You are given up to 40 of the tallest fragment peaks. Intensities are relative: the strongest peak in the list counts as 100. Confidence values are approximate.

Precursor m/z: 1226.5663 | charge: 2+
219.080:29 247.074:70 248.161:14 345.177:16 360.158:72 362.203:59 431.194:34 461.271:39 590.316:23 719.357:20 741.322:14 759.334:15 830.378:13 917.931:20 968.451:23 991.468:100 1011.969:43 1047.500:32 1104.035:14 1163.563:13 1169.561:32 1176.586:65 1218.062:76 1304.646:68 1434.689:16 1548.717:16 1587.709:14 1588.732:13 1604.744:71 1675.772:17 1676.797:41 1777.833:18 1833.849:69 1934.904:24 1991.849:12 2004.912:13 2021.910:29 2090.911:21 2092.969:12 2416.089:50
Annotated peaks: {"y2 +TK": 248.16, "y3 +N": 362.20, "y4 +V": 461.27, "y5 +E": 590.32, "y6 +E": 719.36, "y9 +GSQ": 991.47, "y11 +GK": 1176.59, "y13 +GA": 1304.65, "y16 +GNE": 1604.74, "y17 +A": 1675.77, "y19 +GT": 1833.85, "y20 +T": 1934.90, "y21 +S": 2021.91, "y22 +A": 2092.97, "b2 +DM": 247.07, "b3 +L": 360.16, "b4 +A": 431.19, "b21": 1991.85, "b22 +V": 2090.91, "y3-17": 345.18, "y21-17": 2004.91, "b8-18": 759.33, "b9-18": 830.38, "b18-18": 1587.71, "a2": 219.08, "p-17^2": 1218.06}
Best match: DMLASTGTAGNEGAGKGSQEEVNTK
Posterior probability: 99%
Competing matches: none
Protein match: Uncharacterized protein (SMACR_06294, A0A8S9A3K9)
Species: Sordaria macrospora
Neutral mass: 2451.118 Da
Stretches of unproven order: D1-M2, G7-T8, G10-E12, G13-A14, G15-K16, G17-Q19, T24-K25

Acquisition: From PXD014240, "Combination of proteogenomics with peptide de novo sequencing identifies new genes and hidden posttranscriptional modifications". Sample from Sordaria macrospora. Sample details: strain: R19027 (wild type); genotype: wild type; genome: PRJNA391581; material: mycelium; time: 7 days; medium: BMM liquid medium; method: trypsin digestion, pH 8. Enzyme: trypsin.